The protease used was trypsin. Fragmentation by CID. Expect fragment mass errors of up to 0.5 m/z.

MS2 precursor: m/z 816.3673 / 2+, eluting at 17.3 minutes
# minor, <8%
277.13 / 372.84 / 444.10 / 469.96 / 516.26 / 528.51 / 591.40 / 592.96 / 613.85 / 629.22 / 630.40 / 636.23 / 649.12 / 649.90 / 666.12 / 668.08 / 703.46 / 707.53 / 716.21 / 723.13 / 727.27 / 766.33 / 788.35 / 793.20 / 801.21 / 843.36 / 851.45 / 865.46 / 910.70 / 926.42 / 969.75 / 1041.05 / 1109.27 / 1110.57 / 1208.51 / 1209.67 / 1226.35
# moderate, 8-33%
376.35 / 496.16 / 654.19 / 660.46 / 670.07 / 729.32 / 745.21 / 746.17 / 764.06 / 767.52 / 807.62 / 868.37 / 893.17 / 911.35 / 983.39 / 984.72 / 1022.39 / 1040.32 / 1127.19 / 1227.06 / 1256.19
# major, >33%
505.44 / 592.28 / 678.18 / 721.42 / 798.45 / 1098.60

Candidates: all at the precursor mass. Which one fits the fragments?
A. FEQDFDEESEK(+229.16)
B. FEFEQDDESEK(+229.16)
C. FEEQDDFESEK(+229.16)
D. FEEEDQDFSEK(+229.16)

Choice C (FEEQDDFESEK(+229.16)). b and y ions matched in the spectrum: 12 for A, 11 for B, 17 for C and 12 for D.

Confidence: 99%
Annotated peaks:
m/z 277.13: b2
m/z 376.35: y1
m/z 505.44: y2
m/z 516.26: b4-H2O
m/z 592.28: y3
m/z 613.85: y8++
m/z 649.12: b5
m/z 678.18: y9++
m/z 703.46: y4-H2O
m/z 721.42: y4
m/z 746.17: b6-H2O
m/z 764.06: b6
m/z 807.62: p-H2O++
m/z 851.45: y5-NH3
m/z 868.37: y5
m/z 893.17: b7-H2O
m/z 911.35: b7
m/z 983.39: y6
m/z 1022.39: b8-H2O
m/z 1040.32: b8
m/z 1098.60: y7
m/z 1109.27: b9-H2O
m/z 1127.19: b9
m/z 1208.51: y8-H2O
m/z 1256.19: b10